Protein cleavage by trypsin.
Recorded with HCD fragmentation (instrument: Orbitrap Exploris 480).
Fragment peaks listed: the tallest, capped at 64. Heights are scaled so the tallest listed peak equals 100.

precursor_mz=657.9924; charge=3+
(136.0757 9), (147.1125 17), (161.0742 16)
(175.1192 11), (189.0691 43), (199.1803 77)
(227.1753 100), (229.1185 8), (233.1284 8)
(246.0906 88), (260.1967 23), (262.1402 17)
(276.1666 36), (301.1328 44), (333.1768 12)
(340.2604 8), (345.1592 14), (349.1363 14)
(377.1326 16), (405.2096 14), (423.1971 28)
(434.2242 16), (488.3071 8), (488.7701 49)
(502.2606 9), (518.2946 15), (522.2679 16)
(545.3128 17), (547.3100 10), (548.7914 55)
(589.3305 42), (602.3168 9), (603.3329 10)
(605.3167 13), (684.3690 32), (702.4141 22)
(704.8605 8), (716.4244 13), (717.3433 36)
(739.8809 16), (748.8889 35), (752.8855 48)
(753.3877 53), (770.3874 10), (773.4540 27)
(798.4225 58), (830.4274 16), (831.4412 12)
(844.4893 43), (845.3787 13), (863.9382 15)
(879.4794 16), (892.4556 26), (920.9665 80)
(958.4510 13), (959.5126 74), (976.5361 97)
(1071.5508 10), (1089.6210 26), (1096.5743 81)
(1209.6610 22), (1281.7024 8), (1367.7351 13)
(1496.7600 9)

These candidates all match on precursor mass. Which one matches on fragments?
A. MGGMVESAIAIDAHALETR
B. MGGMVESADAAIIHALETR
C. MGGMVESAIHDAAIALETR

MGGMVESAIHDAAIALETR, labeled C.

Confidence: 99%
Assignments: 175.12 [y1]; 276.17 [y2]; 405.21 [y3]; 518.29 [y4]; 589.33 [y5]; 702.41 [y6]; 773.45 [y7]; 844.49 [y8]; 959.51 [y9]; 1096.57 [y10]; 548.79 [y10^2]; 1209.66 [y11]; 1367.74 [y13]; 684.37 [y13^2]; 1496.76 [y14]; 748.89 [y14^2]; 798.42 [y15^2]; 863.94 [y16^2]; 892.46 [y17^2]; 920.97 [y18^2]; 189.07 [b2]; 246.09 [b3]; 377.13 [b4]; 739.88 [y14-H2O^2]; 161.07 [a2]; 349.14 [a4]; 229.12 [internal VE]; 345.16 [internal GGMV]